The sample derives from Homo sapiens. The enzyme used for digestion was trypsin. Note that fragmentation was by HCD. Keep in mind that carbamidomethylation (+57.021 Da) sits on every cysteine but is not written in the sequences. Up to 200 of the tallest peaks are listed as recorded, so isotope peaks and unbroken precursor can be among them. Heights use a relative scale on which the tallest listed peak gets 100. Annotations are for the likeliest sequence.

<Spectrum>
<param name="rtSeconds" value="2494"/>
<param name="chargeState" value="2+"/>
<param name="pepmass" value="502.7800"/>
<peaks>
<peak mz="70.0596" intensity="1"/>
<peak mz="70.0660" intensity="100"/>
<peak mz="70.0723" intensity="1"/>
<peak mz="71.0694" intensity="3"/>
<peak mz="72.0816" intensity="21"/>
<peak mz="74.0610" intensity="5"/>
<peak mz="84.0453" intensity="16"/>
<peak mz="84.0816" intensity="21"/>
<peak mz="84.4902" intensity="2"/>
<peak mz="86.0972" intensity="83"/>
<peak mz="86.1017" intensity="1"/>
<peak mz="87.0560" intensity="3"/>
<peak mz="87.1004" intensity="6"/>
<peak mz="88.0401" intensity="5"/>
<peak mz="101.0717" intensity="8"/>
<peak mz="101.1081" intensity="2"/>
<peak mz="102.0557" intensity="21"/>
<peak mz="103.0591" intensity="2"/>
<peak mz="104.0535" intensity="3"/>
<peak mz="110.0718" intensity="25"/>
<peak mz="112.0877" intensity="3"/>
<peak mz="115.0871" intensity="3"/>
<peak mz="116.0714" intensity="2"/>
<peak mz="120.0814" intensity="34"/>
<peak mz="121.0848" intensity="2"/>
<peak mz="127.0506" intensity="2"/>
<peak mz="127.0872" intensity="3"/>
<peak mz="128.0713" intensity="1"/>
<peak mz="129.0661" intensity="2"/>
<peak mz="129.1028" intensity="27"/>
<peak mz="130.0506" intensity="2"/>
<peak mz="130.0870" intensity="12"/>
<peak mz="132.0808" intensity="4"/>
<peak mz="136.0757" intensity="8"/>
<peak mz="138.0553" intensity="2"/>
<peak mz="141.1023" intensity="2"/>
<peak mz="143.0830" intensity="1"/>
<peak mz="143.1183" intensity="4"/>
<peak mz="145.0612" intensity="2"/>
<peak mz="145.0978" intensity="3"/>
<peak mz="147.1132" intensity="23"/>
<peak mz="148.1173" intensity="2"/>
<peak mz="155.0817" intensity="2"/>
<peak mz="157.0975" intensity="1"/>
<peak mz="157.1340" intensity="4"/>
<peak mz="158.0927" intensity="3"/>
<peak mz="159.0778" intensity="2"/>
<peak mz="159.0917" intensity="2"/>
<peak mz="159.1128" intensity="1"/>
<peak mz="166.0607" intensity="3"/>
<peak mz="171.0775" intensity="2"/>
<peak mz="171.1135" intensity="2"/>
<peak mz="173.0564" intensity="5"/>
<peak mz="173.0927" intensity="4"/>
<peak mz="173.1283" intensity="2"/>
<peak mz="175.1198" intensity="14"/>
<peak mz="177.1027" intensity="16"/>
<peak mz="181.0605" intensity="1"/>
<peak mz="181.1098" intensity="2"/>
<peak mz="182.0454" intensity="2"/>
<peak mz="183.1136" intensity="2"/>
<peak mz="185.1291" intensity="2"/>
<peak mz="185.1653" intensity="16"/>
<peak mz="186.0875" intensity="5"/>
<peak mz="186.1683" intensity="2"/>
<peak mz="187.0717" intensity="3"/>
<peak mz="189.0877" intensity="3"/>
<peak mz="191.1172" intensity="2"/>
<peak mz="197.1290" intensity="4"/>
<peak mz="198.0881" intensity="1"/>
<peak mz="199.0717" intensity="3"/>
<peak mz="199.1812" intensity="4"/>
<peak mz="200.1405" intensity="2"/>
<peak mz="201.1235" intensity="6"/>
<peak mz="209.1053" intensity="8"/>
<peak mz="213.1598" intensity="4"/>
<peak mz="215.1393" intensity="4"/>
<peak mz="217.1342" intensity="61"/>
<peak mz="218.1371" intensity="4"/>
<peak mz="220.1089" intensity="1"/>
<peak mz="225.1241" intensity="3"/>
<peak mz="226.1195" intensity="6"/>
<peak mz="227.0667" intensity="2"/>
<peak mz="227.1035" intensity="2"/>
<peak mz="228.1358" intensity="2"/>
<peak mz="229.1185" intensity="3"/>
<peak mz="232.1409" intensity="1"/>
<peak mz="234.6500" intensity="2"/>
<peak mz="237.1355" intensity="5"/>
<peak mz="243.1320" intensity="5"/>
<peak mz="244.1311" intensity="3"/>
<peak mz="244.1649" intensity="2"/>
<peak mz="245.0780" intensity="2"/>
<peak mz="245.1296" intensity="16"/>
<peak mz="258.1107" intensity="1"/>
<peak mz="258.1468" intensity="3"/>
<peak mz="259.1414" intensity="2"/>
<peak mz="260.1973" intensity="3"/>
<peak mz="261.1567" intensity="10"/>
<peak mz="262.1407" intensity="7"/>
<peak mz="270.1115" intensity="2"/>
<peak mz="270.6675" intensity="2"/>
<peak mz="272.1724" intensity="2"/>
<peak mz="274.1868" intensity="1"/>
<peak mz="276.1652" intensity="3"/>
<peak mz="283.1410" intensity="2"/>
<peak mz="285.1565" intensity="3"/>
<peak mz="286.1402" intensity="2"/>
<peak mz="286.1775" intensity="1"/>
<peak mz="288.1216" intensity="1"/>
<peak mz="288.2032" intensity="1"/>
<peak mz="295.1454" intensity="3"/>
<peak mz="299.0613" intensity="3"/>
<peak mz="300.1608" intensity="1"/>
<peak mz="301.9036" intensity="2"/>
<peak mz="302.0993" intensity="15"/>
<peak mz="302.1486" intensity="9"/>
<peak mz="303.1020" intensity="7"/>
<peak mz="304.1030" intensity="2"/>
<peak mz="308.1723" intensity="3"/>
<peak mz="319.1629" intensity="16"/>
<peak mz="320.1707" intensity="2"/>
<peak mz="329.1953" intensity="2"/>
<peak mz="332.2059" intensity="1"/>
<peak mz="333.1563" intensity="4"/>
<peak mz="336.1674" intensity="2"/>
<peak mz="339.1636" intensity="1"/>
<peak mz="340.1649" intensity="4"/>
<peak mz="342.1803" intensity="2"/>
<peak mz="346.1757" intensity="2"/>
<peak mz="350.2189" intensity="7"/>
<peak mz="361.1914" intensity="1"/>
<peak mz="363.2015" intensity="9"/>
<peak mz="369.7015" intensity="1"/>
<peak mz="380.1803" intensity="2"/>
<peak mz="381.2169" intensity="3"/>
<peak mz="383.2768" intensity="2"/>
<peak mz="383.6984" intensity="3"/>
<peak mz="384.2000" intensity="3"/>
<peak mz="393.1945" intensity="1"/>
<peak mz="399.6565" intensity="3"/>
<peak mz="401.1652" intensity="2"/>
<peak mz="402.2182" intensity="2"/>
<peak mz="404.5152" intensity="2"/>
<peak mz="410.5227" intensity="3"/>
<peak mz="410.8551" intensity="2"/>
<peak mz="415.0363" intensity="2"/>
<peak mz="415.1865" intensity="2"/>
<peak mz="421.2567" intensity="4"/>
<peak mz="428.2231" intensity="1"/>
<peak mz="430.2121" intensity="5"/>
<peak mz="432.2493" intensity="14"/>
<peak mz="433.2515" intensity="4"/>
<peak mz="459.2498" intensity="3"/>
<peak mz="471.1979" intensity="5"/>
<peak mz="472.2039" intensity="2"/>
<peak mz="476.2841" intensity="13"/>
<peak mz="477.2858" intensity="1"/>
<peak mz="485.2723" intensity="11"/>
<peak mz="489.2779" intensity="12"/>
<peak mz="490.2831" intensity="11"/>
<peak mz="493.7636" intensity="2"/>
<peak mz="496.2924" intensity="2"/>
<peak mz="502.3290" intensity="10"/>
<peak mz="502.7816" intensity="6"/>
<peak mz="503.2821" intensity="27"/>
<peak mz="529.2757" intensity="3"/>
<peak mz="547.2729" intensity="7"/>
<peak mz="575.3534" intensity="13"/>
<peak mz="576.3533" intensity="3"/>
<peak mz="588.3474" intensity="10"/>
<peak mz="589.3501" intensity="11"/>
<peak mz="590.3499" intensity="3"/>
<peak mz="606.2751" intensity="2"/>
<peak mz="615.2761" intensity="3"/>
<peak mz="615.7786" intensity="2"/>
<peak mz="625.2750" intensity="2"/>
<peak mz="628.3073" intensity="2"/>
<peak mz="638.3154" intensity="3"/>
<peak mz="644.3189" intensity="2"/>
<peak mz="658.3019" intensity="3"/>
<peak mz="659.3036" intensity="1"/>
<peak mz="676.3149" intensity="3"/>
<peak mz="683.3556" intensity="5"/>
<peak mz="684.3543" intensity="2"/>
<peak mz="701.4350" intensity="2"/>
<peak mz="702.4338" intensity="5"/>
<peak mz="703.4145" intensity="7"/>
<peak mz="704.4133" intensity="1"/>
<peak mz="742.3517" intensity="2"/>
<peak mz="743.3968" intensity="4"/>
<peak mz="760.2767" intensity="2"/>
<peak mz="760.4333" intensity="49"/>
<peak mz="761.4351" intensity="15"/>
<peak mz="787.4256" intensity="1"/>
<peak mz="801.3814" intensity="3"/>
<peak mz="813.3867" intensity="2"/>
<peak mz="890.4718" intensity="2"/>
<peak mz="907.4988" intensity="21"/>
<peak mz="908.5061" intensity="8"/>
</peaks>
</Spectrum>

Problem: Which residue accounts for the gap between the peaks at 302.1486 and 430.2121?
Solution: Taking the difference yields 128.0635, in agreement with glutamine (Q), residue mass 128.0586.

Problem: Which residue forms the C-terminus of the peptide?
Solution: R = arginine.

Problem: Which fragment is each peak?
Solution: 70.0660: imm. P, 86.0972: imm. L/I, 217.1342: a2+, 760.4333: y7+, 120.0814: imm. F, 72.0816: imm. V, 907.4988: y8+, 185.1653: internal VI-CO, 84.0453: imm. Q-NH3, 245.1296: b2+, 761.4351: y7+ isotope, 175.1198: y1+, 476.2841: y4+, 575.3534: y5+, 302.1486: b3+, 363.2015: y3+, 908.5061: y8+ isotope, 101.0717: imm. Q, 703.4145: y6+, 502.7816: prec++, 201.1235: internal IS, 87.1004: imm. L/I isotope, 186.0875: internal GQ, 430.2121: b4+, 74.0610: imm. T, 743.3968: y7-NH3+, 218.1371: a2+ isotope, 213.1598: internal VI, 333.1563: internal FGQ, 158.0927: y1-NH3+, 71.0694: imm. P isotope, 459.2498: y4-NH3+, 189.0877: internal ST, 276.1652: y2+, 285.1565: internal GQV, 529.2757: b5+, 112.0877: imm. R-NH3, 576.3533: y5+ isotope, 173.1283: internal IS-CO, 890.4718: y8-NH3+, 228.1358: internal QV, 346.1757: y3-NH3+, 183.1136: internal IS-H2O, 186.1683: internal VI-CO isotope, 200.1405: internal QV-CO, 121.0848: imm. F isotope, 259.1414: y2-NH3+, 171.0775: internal ST-H2O, 402.2182: a4+, 704.4133: y6+ isotope, 477.2858: y4+ isotope

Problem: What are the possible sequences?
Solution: PFGQVISTR (prob. 99%)

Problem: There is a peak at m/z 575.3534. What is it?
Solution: m/z 575.3534: y5+, the last 5 residues (VISTR), charge 1+.

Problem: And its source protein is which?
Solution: RNA-binding motif, single-stranded-interacting protein 1 (RBMS1, P29558), residues 163 to 171; the same sequence is also encoded elsewhere (other genes: 1).

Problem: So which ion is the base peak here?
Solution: The ion imm. P accounts for m/z 70.0660: the immonium ion of proline.

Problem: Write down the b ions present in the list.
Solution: b2, b3, b4 and b5.